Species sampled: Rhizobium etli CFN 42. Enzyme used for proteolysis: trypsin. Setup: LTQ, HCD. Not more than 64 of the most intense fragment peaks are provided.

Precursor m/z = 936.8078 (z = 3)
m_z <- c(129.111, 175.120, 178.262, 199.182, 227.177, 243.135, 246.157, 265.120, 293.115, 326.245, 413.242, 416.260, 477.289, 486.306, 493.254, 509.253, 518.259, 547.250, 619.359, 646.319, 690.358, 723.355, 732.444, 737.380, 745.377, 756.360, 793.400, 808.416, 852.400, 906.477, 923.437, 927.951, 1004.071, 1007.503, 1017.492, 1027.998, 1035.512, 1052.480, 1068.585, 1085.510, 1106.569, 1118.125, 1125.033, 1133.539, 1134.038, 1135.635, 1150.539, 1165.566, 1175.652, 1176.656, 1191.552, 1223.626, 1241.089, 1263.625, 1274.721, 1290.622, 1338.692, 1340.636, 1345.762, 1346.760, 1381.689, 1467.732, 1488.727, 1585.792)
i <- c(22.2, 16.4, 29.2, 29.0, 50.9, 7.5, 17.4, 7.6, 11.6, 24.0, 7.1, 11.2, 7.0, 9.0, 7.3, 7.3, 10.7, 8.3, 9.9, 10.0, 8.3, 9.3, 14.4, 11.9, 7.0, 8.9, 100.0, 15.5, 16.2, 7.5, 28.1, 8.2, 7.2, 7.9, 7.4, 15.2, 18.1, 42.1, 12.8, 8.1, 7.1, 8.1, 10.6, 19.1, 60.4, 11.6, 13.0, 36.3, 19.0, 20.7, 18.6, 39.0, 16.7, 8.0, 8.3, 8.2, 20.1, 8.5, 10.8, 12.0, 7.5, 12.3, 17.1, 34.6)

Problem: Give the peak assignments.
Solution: 175.12 y1, 246.16 y2, 547.25 y5, 646.32 y6, 906.48 y8, 1035.51 y9, 518.26 y9²⁺, 1150.54 y10, 1263.63 y11, 1488.73 y13, 1585.79 y14, 793.40 y14²⁺, 493.25 b5, 737.38 b7, 808.42 b8, 1223.63 b13, 265.12 y5-H2O²⁺, 509.25 y9-H2O²⁺

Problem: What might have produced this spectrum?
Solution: GQVHAMLAGTSVAPPQLDEFIVADDAR (prob. 0.99)